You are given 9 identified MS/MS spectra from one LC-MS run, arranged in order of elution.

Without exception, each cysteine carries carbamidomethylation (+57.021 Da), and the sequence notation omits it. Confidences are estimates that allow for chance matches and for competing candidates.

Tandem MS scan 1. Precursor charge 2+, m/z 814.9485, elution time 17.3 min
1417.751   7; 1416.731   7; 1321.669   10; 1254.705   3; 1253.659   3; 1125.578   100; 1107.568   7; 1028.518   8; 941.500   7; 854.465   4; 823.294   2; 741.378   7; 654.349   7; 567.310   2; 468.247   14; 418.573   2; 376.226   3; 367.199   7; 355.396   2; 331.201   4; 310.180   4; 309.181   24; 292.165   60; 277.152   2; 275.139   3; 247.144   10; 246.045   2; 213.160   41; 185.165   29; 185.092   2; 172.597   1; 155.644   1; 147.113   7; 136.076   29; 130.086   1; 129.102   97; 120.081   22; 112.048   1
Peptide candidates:
- VIYKPSSLSSVTGYK (prob. 0.99)
Chemical formula: C75H121N17O23
Share of listed intensity explained: 82%
Interpreted peaks: y11 (1125.578); y1-18 (129.102); y2-18 (292.165); b2 (213.160); a2 (185.165); Y immonium (136.076); y4 (468.247); y10 (1028.518); y7 (741.378); y9 (941.500); y11-18 (1107.568); y3 (367.199); y1 (147.113); y13 (1416.731); y6 (654.349); y2 (310.180); y8 (854.465); b3 (376.226); y12 (1253.659); y5 (567.310); internal-PS (185.092); y1-17 (130.086)

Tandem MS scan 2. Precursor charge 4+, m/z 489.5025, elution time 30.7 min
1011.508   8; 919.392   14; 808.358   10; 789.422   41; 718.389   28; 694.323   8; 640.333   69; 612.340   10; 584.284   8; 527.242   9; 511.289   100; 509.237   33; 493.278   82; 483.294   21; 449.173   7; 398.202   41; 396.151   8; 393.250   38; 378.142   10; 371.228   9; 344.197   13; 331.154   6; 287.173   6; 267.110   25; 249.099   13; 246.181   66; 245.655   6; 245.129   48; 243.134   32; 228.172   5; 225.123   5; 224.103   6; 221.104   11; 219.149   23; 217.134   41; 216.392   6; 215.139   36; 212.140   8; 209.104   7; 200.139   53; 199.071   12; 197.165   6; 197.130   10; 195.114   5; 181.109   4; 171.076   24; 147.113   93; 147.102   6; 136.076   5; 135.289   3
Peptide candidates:
- ESAKLELEEHANNPFVK (prob. 0.90)
Chemical formula: C86H135N23O29
Share of listed intensity explained: 76%
Interpreted peaks: b5-18 (511.289); y1 (147.113); b6-18 (640.333); y2 (246.181); internal-AK (200.139); internal-PF (245.129); y7 (789.422); internal-PF-28 (217.134); b4-18 (398.202); y3 (393.250); internal-LE-28 (215.139); internal-LEEH (509.237); internal-LE (243.134); y6 (718.389); internal-EH (267.110); internal-PFV (344.197); internal-EH-18 (249.099); b2-18 (199.071); internal-EEH-18 (378.142); y3^2+ (197.130); internal-KLE (371.228); b9-18 (1011.508); internal-EEH (396.151); internal-HA (209.104); internal-SAK (287.173); y4^2+ (245.655); y2-18 (228.172); internal-LE-18 (225.123); internal-HA-28 (181.109)

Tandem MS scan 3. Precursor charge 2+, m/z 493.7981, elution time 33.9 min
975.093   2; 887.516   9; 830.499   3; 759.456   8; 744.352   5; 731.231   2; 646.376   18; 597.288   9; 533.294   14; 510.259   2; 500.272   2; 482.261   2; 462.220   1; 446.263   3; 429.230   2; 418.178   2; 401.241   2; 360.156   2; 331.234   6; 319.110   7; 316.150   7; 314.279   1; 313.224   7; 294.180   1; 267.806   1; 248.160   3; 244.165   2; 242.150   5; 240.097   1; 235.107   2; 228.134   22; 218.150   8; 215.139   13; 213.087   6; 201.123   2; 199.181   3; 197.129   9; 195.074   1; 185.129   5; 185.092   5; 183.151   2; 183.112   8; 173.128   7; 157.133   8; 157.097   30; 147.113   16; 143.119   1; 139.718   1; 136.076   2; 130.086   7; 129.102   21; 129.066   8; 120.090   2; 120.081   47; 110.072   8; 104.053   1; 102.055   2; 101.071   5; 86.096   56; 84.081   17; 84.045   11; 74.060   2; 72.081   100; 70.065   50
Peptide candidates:
- VGALLSDIAK (prob. 0.99)
Chemical formula: C44H79N11O14
Share of listed intensity explained: 63%
Interpreted peaks: V immonium (72.081); L/I immonium (86.096); b2 (157.097); b3 (228.134); a2 (129.102); y6 (646.376); K-17 immonium (84.081); y1 (147.113); y5 (533.294); y9 (887.516); y7 (759.456); internal-AL-28 (157.133); y2 (218.150); internal-GA (129.066); internal-LSD (316.150); y1-17 (130.086); y3-18 (313.224); y3 (331.234); internal-AL (185.129); internal-GAL (242.150); internal-GA-28 (101.071); y8 (830.499); y4 (446.263); y2-17 (201.123); y4-17 (429.230)

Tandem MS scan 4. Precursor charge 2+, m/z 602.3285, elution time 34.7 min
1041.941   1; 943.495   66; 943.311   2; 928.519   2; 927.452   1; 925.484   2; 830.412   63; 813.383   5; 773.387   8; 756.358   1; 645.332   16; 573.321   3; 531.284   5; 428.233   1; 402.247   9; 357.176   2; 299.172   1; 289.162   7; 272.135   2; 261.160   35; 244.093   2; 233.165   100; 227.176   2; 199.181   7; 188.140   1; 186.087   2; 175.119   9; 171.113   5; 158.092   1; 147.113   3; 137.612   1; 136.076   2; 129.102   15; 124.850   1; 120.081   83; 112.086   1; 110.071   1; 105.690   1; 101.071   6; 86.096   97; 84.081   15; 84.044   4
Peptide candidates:
- FILGQNELNR (prob. 0.99)
Chemical formula: C53H86N16O16
Share of listed intensity explained: 91%
Interpreted peaks: a2 (233.165); L/I immonium (86.096); F immonium (120.081); y8 (943.495); y7 (830.412); b2 (261.160); y5 (645.332); y3 (402.247); y1 (175.119); y6 (773.387); y2 (289.162); internal-IL-28 (199.181); Q immonium (101.071); y7-17 (813.383); y4 (531.284); internal-LG (171.113); E-18 immonium (84.044); internal-IL (227.176); internal-NE (244.093); internal-NEL (357.176); internal-GQ (186.087); y2-17 (272.135); y8-18 (925.484); y6-17 (756.358); internal-LGQ (299.172); y1-17 (158.092); R-17 immonium (112.086)

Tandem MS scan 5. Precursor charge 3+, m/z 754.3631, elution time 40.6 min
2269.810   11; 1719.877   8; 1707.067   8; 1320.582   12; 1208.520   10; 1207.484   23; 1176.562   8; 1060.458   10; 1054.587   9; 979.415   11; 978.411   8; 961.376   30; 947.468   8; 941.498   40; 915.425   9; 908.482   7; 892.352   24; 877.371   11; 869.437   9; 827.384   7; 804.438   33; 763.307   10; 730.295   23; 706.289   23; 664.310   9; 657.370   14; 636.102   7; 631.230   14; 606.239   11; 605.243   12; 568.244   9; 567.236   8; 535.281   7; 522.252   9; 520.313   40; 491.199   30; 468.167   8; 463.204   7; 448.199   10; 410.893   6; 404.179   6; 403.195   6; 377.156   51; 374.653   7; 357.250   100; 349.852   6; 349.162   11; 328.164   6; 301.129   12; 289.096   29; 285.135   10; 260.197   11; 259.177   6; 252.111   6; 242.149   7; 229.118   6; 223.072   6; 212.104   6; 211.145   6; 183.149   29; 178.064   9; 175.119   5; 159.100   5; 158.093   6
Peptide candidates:
- [-17.0265]-QQHNNTGESVELHFHYPIK (prob. 0.99)
Chemical formula: C101H145N29O31
Share of listed intensity explained: 64%
Interpreted peaks: y3 (357.250); b3 (377.156); y4 (520.313); y7 (941.498); y6 (804.438); b4 (491.199); b9-18 (961.376); internal-PI-28 (183.149); b8 (892.352); b11 (1207.484); b6 (706.289); y5 (657.370); internal-HY (301.129); b12 (1320.582); b5 (605.243); y2 (260.197); a3 (349.162); internal-FHY (448.199); b7 (763.307); internal-HF (285.135); y8 (1054.587); a4 (463.204); internal-LHFH (535.281); internal-PI (211.145); internal-VE (229.118); internal-HN (252.111); b2-17 (223.072); a2 (212.104)

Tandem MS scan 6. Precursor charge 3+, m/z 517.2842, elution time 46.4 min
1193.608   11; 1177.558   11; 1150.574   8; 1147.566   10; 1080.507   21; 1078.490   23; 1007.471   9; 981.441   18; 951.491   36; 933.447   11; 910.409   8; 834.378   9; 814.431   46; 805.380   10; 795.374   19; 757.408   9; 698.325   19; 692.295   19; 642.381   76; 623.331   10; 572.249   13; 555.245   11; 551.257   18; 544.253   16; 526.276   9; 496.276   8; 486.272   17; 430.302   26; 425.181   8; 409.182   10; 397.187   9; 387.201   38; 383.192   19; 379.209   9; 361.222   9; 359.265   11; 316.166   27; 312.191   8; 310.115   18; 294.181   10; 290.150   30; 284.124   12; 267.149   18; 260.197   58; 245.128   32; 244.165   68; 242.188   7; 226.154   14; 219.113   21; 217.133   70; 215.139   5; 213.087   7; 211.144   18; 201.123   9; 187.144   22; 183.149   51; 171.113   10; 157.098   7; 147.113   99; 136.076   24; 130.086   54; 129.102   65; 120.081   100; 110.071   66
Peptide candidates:
- LPFAAVHGDPDAVIK (prob. 0.99)
Chemical formula: C72H112N18O20
Share of listed intensity explained: 69%
Interpreted peaks: F immonium (120.081); y1 (147.113); y6 (642.381); internal-PF-28 (217.133); H immonium (110.071); y1-18 (129.102); y2 (260.197); y1-17 (130.086); a2 (183.149); y8 (814.431); internal-PFAA (387.201); y9 (951.491); internal-PF (245.128); internal-FAA (290.150); internal-PFA (316.166); y4 (430.302); internal-FA (219.113); internal-PDAV (383.192); internal-HGD (310.115); b2 (211.144); internal-PFAAV (486.272); internal-PDA (284.124); y3 (359.265); internal-PFAAVH (623.331); internal-AV (171.113); internal-VHGD (409.182); y7^2+ (379.209); y7 (757.408); internal-PDAVI (496.276); internal-DP (213.087); y2-18 (242.188)

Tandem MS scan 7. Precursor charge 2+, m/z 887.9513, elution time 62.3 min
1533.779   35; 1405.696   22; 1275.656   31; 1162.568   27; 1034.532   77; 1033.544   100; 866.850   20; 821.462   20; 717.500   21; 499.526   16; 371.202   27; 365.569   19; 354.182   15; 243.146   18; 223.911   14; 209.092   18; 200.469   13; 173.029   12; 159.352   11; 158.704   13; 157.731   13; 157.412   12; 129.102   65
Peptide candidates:
- NKQEIEPDIFIESGR (prob. 0.90)
Chemical formula: C77H123N21O27
Share of listed intensity explained: 38%
Interpreted peaks: y9 (1033.544); y11 (1275.656); y10 (1162.568); b3 (371.202); y7 (821.462); b2 (243.146); b3-17 (354.182)

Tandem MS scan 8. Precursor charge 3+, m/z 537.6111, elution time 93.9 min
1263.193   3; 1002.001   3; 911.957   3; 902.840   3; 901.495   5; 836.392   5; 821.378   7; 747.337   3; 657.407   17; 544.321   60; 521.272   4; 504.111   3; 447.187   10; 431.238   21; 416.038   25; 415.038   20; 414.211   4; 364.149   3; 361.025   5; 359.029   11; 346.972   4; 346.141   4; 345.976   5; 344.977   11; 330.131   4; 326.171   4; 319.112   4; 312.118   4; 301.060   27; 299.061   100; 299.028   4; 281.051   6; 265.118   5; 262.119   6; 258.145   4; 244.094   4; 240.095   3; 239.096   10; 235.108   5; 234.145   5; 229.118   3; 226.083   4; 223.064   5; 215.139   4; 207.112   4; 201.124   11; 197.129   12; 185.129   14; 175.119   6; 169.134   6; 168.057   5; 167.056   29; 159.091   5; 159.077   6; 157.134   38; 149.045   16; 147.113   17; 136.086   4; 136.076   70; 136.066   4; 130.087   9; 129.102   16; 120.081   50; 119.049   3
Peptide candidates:
- AIEYAYNEILQQR (prob. 0.90)
Chemical formula: C72H111N19O23
Share of listed intensity explained: 31%
Interpreted peaks: Y immonium (136.076); y4 (544.321); a2 (157.134); y3 (431.238); y5 (657.407); b2 (185.129); y1 (175.119); y3-17 (414.211); internal-EYA-18 (346.141); internal-EYA (364.149)

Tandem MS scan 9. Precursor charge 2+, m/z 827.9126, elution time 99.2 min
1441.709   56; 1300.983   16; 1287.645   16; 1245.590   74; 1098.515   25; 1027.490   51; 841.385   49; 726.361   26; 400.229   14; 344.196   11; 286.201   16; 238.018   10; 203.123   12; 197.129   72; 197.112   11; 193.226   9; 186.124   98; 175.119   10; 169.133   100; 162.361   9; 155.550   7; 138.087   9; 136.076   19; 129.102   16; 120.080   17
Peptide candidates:
- NVPVFASVDYYPQR (prob. 0.99)
Chemical formula: C77H111N19O22
Share of listed intensity explained: 83%
Interpreted peaks: internal-VP-28 (169.133); a2 (186.124); y10 (1245.590); internal-VP (197.129); y12 (1441.709); y8 (1027.490); y6 (841.385); y5 (726.361); y9 (1098.515); Y immonium (136.076); F immonium (120.080); y3 (400.229); internal-PVF (344.196); y1 (175.119)

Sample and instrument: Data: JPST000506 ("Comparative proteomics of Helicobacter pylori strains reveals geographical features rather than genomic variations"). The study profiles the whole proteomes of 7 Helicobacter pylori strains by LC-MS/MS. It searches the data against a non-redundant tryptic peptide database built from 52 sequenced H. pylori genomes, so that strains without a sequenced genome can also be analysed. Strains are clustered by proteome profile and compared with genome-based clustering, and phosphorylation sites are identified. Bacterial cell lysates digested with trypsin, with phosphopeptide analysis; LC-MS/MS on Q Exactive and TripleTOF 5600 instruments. Experimental condition: organism: Helicobacter pylori. The digesting enzyme was trypsin.